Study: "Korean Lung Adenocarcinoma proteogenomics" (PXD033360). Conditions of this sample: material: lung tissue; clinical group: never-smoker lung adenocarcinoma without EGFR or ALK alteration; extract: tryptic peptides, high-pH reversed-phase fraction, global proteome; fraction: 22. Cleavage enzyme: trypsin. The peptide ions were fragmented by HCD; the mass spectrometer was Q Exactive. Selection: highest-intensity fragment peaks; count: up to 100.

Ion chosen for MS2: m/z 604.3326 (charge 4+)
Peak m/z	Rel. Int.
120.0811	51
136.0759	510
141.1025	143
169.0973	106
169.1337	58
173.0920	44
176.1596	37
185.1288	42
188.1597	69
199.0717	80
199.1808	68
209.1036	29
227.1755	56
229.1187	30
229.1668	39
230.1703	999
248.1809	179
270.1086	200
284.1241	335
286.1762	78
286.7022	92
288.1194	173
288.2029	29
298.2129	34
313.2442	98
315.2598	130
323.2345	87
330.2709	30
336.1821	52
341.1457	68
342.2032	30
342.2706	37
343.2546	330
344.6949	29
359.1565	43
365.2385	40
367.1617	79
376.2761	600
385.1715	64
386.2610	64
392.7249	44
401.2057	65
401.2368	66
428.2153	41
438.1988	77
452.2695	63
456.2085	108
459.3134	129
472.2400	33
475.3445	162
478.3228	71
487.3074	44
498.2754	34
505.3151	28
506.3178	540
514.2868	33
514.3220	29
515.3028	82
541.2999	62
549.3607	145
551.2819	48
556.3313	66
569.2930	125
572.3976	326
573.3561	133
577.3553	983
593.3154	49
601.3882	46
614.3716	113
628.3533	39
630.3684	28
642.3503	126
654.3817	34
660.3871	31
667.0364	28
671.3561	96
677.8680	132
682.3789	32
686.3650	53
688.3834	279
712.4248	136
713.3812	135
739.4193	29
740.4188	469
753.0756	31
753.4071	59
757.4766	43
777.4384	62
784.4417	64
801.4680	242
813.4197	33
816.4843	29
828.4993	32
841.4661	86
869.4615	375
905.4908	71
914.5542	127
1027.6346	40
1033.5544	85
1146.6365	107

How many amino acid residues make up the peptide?
Peptide length = 18 residues.

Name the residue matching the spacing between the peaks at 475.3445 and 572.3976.
Observed difference: 97.0531. Matching residue: proline (P). Residue mass: 97.0528.

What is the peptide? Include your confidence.
[TMT6plex]-VGEVYQQLHAAMSQAPVK[TMT6plex]
Posterior probability: 90%
Not ruled out: nothing close

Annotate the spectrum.
mz,ion
230.17,intact tag
376.28,y(1)+
136.08,Imm-Y
572.40,y(3)+
475.34,y(2)+
677.87,b(10)++
642.35,b(9)++
614.37,b(4)+
1146.64,b(8)+
286.70,y(3)++
1033.55,b(7)+
515.30,b(3)+
905.49,b(6)+
386.26,b(2)+
777.44,b(5)+
487.31,a(3)+
813.42,b(13)-H2O++